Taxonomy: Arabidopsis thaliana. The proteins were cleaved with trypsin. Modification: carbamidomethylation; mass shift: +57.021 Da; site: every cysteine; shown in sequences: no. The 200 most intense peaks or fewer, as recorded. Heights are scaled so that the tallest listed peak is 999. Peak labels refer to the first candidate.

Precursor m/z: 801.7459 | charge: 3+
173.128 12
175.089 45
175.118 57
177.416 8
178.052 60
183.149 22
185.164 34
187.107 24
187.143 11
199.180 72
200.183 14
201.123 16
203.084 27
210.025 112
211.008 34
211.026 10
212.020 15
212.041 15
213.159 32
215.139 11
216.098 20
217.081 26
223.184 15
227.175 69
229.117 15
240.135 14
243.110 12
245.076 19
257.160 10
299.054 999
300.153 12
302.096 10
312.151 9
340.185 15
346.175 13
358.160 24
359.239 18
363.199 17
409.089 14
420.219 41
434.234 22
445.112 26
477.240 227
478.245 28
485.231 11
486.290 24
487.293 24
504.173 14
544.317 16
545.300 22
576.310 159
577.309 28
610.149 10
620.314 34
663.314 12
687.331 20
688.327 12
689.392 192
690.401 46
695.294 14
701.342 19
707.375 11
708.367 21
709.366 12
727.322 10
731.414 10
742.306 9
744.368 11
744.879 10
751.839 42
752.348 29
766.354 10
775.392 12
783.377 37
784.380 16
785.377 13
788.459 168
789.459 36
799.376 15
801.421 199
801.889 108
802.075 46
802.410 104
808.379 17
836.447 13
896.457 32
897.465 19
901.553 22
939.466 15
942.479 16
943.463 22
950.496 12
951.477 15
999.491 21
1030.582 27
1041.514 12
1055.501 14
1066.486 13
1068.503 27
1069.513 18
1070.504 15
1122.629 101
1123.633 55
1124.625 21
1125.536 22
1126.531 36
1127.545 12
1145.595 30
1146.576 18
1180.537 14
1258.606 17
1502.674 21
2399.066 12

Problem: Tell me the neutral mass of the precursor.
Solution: Neutral mass = 3 × (m/z − 1.00728) = 2402.216 Da.

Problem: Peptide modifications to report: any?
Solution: The answer is no.

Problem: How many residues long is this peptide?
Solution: Peptide length = 23 residues.

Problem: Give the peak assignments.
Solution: 175.118 y1 +R, 363.199 y3 +ST, 420.219 y4 +G, 477.240 y5 +G, 576.310 y6 +V, 689.392 y7 +L, 788.459 y8 +V, 901.553 y9 +I, 1030.582 y10 +E, 203.084 b2 +AM, 504.173 b5 +DDA, 1258.606 b12, 1502.674 b14 +DE, 751.839 b14++, 808.379 b15++ +I, 346.175 y3-NH3, 799.376 b15-H2O++, 175.089 a2, 302.096 DDA internal, 358.160 IDE internal, 478.245 y5 iso1, 577.309 y6 iso1, 690.401 y7 iso1, 789.459 y8 iso1

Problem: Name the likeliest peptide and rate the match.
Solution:
1) AMDDAGLQKSQIDEIVLVGGSTR: 99%

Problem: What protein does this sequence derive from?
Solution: Heat shock 70 kDa protein BIP1 (BIP1, Q9LKR3), residues 351 to 373 (shared; other genes: 4).

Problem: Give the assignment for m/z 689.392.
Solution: m/z 689.392: y7, the last 7 residues (LVGGSTR), charge 1+.

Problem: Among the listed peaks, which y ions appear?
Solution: y1, y3, y4, y5, y6, y7, y8, y9 and y10.